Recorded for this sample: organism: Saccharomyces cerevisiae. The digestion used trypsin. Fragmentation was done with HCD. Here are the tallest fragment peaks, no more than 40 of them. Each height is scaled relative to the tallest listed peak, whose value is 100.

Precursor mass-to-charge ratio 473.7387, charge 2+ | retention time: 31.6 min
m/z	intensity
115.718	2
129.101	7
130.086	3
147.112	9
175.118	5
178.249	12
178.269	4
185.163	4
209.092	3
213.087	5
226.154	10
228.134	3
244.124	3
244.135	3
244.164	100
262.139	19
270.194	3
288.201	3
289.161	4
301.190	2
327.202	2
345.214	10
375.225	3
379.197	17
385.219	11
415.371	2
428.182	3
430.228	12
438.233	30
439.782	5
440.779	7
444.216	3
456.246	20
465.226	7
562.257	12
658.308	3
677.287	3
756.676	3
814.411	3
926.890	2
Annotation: 175.118 y1; 289.161 y2; 562.257 y5; 677.287 y6; 270.194 b2; 385.219 b3; 658.308 b6; 465.226 p-NH3++
Putative IDs: {"RLN(+0.98)GSENR": 0.50, "another sequence or form": 0.50}
Observed mass: 945.463 Da